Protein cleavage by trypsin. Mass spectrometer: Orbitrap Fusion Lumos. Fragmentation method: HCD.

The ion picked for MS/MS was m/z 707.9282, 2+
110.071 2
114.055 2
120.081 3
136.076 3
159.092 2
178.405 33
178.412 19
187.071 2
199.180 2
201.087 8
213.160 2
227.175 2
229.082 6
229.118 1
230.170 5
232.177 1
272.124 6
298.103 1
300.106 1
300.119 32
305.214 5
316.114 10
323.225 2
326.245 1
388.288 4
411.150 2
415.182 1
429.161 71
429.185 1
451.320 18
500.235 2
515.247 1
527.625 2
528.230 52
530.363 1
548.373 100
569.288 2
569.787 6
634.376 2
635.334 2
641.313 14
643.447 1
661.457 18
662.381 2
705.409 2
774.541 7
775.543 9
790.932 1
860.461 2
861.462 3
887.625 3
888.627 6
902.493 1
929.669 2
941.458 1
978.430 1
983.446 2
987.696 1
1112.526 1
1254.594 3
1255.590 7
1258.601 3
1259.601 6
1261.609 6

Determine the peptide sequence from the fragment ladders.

With m/z 707.9282 and charge 2+, the precursor has a neutral mass of 1413.842 Da.

Stepping through the y ions from the C-terminus, beginning from water plus a proton (19.018):
y1 451.320: +432.302 = K(+304.21)
y2 548.373: +97.053 = P
y3 661.457: +113.084 = L/I
y4 774.541: +113.084 = L/I
y5 887.625: +113.084 = L/I
Taking the last y ion from MH+ leaves 527.22 = residues not identified by this step

The b ions, taken from the N-terminus, build up from a proton (1.007):
b1 114.055: +113.048 = A with the terminal +42.01
b2 229.082: +115.027 = D
b3 300.119: +71.037 = A
b4 429.161: +129.042 = E
b5 528.230: +99.069 = V
b6 641.313: +113.083 = L/I

Answer: the peptide is [Acetyl]-ADAEVIILPK[TMTpro], with calculated mass 1413.840 Da. The mass differences alone cannot distinguish L from I.

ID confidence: 99%
Fragment ions: [(451.32, "y_1 +K[TMTpro]"), (548.37, "y_2 +P"), (661.46, "y_3 +L"), (774.54, "y_4 +I"), (887.63, "y_5 +I"), (114.06, "b_1 +[Acetyl]-A"), (229.08, "b_2 +D"), (300.12, "b_3 +A"), (429.16, "b_4 +E"), (528.23, "b_5 +V"), (641.31, "b_6 +I"), (530.36, "y_2-H2O"), (643.45, "y_3-H2O"), (411.15, "b_4-H2O"), (201.09, "a_2"), (272.12, "a_3"), (500.24, "a_5"), (187.07, "int(DA)"), (199.18, "int(II-CO)"), (213.16, "int(VI)"), (227.18, "int(II)"), (229.12, "int(EV)"), (298.10, "int(DAE-H2O)"), (316.11, "int(DAE)"), (326.25, "int(VII)"), (415.18, "int(DAEV)"), (305.21, "tag ion")]